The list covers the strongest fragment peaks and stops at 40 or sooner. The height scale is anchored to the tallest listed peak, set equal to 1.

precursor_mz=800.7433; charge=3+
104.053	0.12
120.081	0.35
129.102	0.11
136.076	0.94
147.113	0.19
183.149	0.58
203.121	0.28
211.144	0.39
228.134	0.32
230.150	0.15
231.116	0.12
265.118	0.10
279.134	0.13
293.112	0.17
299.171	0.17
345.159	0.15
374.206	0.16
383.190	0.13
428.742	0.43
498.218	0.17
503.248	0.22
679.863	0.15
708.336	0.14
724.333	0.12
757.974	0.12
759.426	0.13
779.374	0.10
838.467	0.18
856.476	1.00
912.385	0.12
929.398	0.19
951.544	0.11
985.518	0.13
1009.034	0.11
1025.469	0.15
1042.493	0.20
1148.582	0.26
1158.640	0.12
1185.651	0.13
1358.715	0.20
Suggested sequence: INAWNSDQLPIYEPGLDDIVK
Assignment confidence: very likely
Competing matches: n/a
Modifications: none
Elemental formula: C109H166N26O35
Mass error: +3.0 ppm
Share of listed intensity explained: 73%
Cleavages seen: 8 of 20
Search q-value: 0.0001
Protein match: UDP-glucose 6-dehydrogenase 4 (UGD4, Q9FM01)
Location: 39-59
Order not fixed by the main ion series: I1-N2, W4-L9, P10-I11, G15-V20
Fragment assignments:
  147.113 y1
  759.426 y7
  856.476 y8
  428.742 y8^2
  985.518 y9
  1148.582 y10
  1358.715 y12
  679.863 y12^2
  228.134 b2
  299.171 b3
  1042.493 b9
  129.102 y1-H2O
  838.467 y8-H2O
  912.385 b8-NH3
  1025.469 b9-NH3
  183.149 internal-LP-CO
  211.144 internal-LP
  265.118 internal-YE-CO
  293.112 internal-YE
  374.206 internal-PIY
  383.190 internal-PGLD
  498.218 internal-PGLDD
  503.248 internal-PIYE
  136.076 Y immonium

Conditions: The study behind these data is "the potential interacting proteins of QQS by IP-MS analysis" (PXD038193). Source organism: Arabidopsis thaliana. Recorded for this sample: material: anthers; time: flower stage 12-15; genotype: QQS overexpression (35S:QQS-Flag); extract: anti-FLAG immunoprecipitation. Proteins were proteolysed with trypsin. Instrument: LTQ, HCD.